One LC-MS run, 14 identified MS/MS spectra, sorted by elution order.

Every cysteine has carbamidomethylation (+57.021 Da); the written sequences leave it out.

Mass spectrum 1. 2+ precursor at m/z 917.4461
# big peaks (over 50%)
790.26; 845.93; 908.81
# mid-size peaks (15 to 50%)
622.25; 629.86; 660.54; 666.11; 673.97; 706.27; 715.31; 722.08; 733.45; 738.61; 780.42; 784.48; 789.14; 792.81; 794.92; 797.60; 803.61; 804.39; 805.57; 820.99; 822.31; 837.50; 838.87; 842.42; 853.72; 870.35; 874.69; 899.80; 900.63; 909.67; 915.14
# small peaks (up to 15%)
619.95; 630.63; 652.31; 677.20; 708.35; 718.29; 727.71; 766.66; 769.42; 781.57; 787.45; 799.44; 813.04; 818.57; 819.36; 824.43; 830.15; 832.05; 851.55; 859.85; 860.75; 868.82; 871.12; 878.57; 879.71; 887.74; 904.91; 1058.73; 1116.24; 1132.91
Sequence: KQEEHKQEHGIEGER (0.90)
Fragment assignments: 652.31 b5, 660.54 y11++ or y6, 780.42 b6, 908.81 prec-H2O++

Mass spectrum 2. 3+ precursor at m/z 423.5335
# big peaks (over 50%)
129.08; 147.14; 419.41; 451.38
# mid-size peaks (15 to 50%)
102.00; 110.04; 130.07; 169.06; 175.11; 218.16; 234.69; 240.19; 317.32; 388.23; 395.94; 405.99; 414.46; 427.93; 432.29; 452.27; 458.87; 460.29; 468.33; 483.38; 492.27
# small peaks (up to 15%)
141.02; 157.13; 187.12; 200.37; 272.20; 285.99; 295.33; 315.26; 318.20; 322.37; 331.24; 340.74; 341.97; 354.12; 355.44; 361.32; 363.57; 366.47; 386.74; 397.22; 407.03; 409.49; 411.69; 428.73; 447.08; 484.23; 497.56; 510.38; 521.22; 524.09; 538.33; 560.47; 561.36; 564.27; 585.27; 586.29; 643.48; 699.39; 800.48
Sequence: EGVEM[Oxidation]M[Oxidation]KDVAK (0.99)
Fragment assignments: 102.00 a1, 129.08 y1-H2O, 147.14 y1, 169.06 b2-H2O, 187.12 b2, 218.16 y2, 317.32 y3, 355.44 b6++, 397.22 b4-H2O, 419.41 b7++, 427.93 y7++, 432.29 y4, 492.27 y8++, 560.47 y5

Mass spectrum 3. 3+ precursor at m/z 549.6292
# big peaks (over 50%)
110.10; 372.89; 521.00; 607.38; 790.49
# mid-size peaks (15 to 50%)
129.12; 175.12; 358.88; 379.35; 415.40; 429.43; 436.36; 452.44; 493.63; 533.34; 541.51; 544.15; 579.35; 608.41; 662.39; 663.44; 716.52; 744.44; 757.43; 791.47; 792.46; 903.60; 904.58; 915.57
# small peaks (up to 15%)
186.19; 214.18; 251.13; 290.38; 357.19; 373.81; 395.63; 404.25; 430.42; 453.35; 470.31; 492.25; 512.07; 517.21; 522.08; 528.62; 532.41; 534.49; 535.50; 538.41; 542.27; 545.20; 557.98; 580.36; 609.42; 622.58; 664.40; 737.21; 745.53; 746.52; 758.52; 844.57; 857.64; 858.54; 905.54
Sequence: AREIHHLKEETQR (0.99)
Fragment assignments: 110.10 immonium H, 175.12 y1, 357.19 b3, 372.89 b6++, 395.63 y6++, 404.25 y3, 429.43 b7++, 452.44 y7++, 470.31 b4, 493.63 b8++, 512.07 y8-H2O++, 521.00 y8++, 533.34 y4, 557.98 b9++, 607.38 b5, 608.41 b5 iso1, 622.58 b10++, 662.39 y5, 663.44 y5 iso1, 737.21 b12++, 744.44 b6, 745.53 b6 iso1, 790.49 y6, 791.47 y6 iso1, 857.64 b7, 903.60 y7, 904.58 y7 iso1

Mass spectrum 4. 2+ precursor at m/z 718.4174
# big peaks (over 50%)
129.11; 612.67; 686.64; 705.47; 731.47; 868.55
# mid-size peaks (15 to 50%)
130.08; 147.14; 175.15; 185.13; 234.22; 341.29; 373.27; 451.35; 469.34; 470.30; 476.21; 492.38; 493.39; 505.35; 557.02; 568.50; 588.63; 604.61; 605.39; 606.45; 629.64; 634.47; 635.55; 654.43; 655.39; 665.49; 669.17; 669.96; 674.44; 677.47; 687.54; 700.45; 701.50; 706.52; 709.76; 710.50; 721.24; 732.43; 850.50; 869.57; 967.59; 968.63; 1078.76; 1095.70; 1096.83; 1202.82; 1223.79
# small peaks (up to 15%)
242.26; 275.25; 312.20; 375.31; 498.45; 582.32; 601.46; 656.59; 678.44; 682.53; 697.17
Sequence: VLKQVHPETGISK (0.99)
Fragment assignments: 129.11 y1-H2O, 147.14 y1, 234.22 y2, 341.29 b3, 451.35 b4-H2O, 469.34 b4, 505.35 y5, 568.50 b5, 612.67 y11++, 634.47 y6, 669.17 y12++, 677.47 a6, 705.47 b6, 706.52 b6 iso1, 709.76 prec-H2O++, 731.47 y7, 732.43 y7 iso1, 850.50 y8-H2O, 868.55 y8, 869.57 y8 iso1, 967.59 y9, 968.63 y9 iso1, 1095.70 y10, 1096.83 y10 iso1, 1202.82 b11, 1223.79 y11

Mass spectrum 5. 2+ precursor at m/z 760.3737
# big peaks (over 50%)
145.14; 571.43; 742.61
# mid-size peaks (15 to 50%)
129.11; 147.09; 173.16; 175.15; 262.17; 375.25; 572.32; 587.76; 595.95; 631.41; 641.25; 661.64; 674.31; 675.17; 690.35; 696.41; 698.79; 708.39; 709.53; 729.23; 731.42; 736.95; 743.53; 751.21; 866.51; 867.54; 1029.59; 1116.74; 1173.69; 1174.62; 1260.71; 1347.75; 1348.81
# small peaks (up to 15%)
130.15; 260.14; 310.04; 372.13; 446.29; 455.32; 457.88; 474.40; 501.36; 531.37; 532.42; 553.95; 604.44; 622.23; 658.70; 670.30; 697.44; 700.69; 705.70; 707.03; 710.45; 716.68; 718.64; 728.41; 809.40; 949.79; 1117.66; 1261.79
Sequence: TASSGSYGTHPVLDK (0.99)
Fragment assignments: 129.11 y1-H2O, 145.14 a2, 147.09 y1, 173.16 b2, 260.14 b3, 262.17 y2, 375.25 y3, 474.40 y4, 571.43 y5, 572.32 y5 iso1, 708.39 y6, 809.40 y7, 866.51 y8, 867.54 y8 iso1, 1029.59 y9, 1116.74 y10, 1117.66 y10 iso1, 1173.69 y11, 1174.62 y11 iso1, 1260.71 y12, 1261.79 y12 iso1, 1347.75 y13, 1348.81 y13 iso1

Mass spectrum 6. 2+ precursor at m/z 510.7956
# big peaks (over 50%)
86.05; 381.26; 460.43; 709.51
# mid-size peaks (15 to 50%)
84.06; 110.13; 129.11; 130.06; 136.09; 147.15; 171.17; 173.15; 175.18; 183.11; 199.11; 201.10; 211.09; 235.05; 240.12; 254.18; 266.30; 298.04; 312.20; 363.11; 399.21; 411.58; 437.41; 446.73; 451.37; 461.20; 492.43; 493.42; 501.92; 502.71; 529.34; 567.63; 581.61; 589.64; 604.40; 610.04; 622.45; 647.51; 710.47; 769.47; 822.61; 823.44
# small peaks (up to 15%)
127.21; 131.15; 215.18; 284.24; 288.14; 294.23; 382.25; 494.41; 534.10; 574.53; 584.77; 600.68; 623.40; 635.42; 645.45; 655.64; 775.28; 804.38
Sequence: TPLSLGAPHK (0.99)
Fragment assignments: 86.05 immonium L/I, 110.13 immonium H, 129.11 y1-H2O, 147.15 y1, 171.17 a2, 199.11 b2, 284.24 y2 or a3, 294.23 b3-H2O, 312.20 b3, 381.26 y3, 382.25 y3 iso1, 399.21 b4, 460.43 y9++, 501.92 prec-H2O++, 622.45 y6, 623.40 y6 iso1, 709.51 y7, 710.47 y7 iso1, 822.61 y8, 823.44 y8 iso1

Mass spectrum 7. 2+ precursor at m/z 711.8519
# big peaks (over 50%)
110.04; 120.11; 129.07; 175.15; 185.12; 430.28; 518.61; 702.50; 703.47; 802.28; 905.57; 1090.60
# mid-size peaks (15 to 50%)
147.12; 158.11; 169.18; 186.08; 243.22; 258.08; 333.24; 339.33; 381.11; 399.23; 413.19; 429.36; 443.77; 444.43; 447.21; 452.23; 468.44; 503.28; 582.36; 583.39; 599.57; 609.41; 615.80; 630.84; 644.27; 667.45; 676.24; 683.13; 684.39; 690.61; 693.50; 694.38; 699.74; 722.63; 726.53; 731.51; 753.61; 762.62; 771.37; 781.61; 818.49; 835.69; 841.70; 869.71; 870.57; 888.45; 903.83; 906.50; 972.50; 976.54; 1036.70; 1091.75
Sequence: NAFNASSSTLPGTR (0.99)
Fragment assignments: 120.11 immonium F, 158.11 a2, 175.15 y1, 333.24 y3 or b3, 430.28 y4, 447.21 b4, 644.27 y6, 731.51 y7, 818.49 y8, 905.57 y9, 906.50 y9 iso1, 976.54 y10, 1090.60 y11, 1091.75 y11 iso1

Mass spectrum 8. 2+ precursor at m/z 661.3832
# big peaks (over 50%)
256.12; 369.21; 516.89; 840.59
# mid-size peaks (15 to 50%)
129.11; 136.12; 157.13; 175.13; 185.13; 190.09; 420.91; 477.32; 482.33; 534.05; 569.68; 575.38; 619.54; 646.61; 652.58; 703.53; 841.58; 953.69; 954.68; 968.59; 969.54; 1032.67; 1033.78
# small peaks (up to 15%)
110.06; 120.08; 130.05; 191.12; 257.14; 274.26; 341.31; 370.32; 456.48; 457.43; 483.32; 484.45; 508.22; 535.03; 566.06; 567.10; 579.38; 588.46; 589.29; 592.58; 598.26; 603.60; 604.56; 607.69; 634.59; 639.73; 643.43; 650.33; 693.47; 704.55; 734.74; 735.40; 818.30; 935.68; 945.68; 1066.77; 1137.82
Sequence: RVLIEAIHNEK (0.90)
Fragment assignments: 110.06 immonium H, 129.11 a1 or y1-H2O, 256.12 b2, 341.31 a3, 369.21 b3, 370.32 b3 iso1, 420.91 y7++, 477.32 y8++, 482.33 b4, 652.58 prec-H2O++, 840.59 y7, 841.58 y7 iso1, 953.69 y8, 954.68 y8 iso1

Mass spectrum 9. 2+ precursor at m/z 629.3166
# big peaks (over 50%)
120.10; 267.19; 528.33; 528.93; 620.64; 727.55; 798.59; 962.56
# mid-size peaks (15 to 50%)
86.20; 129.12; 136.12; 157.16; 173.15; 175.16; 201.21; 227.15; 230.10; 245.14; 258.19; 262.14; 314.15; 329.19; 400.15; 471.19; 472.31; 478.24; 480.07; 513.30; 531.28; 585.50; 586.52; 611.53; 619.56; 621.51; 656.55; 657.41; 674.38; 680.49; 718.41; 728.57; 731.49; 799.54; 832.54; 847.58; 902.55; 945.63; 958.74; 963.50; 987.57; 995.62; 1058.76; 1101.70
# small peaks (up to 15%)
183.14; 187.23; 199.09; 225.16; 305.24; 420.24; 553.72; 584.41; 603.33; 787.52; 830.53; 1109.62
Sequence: SDPCAAALPLSR (0.99)
Fragment assignments: 86.20 immonium L/I, 157.16 y1-H2O, 175.16 y1 or a2, 245.14 y2-NH3, 262.14 y2, 400.15 y8++, 472.31 y4, 480.07 y9++, 513.30 b5-H2O, 528.33 y10++, 531.28 b5, 584.41 b6-H2O, 585.50 y5, 586.52 y5 iso1, 620.64 prec-H2O++, 656.55 y6, 657.41 y6 iso1, 727.55 y7, 728.57 y7 iso1, 798.59 y8, 799.54 y8 iso1, 958.74 y9

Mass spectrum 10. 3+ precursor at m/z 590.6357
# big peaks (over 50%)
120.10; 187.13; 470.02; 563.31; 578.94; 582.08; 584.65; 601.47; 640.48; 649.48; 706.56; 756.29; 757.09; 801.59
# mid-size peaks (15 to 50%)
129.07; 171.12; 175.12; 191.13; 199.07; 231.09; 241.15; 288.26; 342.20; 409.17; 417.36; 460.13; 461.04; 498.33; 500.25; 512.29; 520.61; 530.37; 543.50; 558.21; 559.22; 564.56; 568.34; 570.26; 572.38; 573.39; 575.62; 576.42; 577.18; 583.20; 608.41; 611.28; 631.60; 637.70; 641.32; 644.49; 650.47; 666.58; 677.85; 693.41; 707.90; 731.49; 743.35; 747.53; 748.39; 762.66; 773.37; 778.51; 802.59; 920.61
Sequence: EETLEETHSLALELR (0.99)
Fragment assignments: 175.12 y1, 231.09 a2, 288.26 y2, 417.36 y3, 470.02 y8++, 520.61 y9++, 530.37 y4, 601.47 y5, 649.48 y11++, 731.49 b6, 801.59 y7, 802.59 y7 iso1

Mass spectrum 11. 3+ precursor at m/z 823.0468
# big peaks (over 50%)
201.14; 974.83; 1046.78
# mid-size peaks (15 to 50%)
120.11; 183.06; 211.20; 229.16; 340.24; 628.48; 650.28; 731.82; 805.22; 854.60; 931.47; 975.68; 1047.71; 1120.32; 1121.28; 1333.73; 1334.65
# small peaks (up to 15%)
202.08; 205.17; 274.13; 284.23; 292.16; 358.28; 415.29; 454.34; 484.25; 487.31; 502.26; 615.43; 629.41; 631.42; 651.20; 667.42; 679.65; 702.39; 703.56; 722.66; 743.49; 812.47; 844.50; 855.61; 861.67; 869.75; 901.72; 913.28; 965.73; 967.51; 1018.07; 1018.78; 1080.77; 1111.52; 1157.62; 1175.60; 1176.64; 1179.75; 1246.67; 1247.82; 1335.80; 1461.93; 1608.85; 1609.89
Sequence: EVFGSPLEFQSAEDSTDSSGLHK (0.99)
Fragment assignments: 120.11 immonium F, 201.14 a2, 211.20 b2-H2O, 229.16 b2, 284.23 y2, 358.28 b3-H2O, 415.29 b4-H2O, 454.34 y4, 502.26 b5-H2O, 628.48 y6, 629.41 y6 iso1, 650.28 y18+++, 667.42 y13++, 702.39 b13-H2O++, 722.66 y14-H2O++, 731.82 y14++, 743.49 y7, 805.22 y15++, 812.47 b15++, 844.50 y8, 869.75 y16++, 931.47 y9, 965.73 y18-H2O++, 974.83 y18++, 1018.07 y19++, 1046.78 y20++, 1120.32 y21++, 1157.62 y11-H2O, 1175.60 y11, 1176.64 y11 iso1, 1246.67 y12, 1247.82 y12 iso1, 1333.73 y13, 1334.65 y13 iso1, 1608.85 y15, 1609.89 y15 iso1

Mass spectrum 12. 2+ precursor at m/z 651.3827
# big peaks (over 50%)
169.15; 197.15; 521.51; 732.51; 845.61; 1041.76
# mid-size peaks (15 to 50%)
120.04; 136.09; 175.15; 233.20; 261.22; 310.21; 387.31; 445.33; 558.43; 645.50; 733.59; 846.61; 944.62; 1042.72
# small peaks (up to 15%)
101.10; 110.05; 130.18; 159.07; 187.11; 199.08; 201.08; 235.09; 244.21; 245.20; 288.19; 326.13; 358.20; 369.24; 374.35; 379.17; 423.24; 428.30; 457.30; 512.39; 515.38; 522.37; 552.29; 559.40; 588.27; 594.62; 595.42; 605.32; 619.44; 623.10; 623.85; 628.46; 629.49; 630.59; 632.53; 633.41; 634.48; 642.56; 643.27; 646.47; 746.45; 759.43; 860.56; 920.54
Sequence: IFPVLSSLAGAAR (0.99)
Fragment assignments: 120.04 immonium F, 175.15 y1, 233.20 a2, 261.22 b2, 358.20 b3, 374.35 y4, 428.30 y5-NH3, 445.33 y5, 457.30 b4, 521.51 y11++, 558.43 y6, 559.40 y6 iso1, 628.46 y7-NH3, 629.49 a6, 642.56 prec-H2O++, 645.50 y7, 646.47 y7 iso1, 732.51 y8, 733.59 y8 iso1, 845.61 y9, 846.61 y9 iso1, 944.62 y10, 1041.76 y11, 1042.72 y11 iso1

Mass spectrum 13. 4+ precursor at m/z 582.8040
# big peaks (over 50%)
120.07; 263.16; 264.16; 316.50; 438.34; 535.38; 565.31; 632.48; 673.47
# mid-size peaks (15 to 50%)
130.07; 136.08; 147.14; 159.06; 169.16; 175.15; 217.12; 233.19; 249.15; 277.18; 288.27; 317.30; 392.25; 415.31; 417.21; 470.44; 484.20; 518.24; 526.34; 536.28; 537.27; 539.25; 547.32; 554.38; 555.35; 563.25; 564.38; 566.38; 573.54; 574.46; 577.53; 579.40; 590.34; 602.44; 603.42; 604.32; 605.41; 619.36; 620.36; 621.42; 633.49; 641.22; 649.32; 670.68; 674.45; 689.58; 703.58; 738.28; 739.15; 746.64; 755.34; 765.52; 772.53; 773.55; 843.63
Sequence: SEFDEFVPPPPVGGAVAPPPPPK (0.90)
Fragment assignments: 120.07 immonium F, 130.07 y1-NH3, 147.14 y1, 217.12 b2, 438.34 y4, 535.38 y5, 536.28 y5 iso1, 590.34 b5-H2O, 632.48 y6, 633.49 y6 iso1, 641.22 y14++, 689.58 y15++, 703.58 y7, 738.28 y16++, 755.34 b6

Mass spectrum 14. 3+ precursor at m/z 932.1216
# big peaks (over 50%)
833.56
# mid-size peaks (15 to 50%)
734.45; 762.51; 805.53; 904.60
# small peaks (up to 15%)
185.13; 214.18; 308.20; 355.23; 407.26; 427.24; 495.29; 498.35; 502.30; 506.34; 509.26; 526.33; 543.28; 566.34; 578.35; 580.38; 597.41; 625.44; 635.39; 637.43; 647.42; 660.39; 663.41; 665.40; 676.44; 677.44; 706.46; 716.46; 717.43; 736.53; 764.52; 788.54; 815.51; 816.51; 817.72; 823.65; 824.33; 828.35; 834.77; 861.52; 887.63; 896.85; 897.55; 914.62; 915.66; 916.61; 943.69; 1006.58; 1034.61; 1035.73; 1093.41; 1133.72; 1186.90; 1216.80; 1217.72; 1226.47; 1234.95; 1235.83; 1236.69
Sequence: GGVLPGEAFSSPYGAGDVVGCGIHYLSK (0.90)
Fragment assignments: 214.18 b3, 647.42 y5, 663.41 b8-H2O, 828.35 b9, 915.66 b10, 916.61 b10 iso1, 1034.61 y9, 1035.73 y9 iso1, 1133.72 y10, 1234.95 y24++

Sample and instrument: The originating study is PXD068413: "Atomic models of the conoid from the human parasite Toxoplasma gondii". organism=Toxoplasma gondii. The protein sample was treated with trypsin for digestion. The instrument in this experiment was Orbitrap Eclipse. Fragment m/z values are accurate only to about 0.5.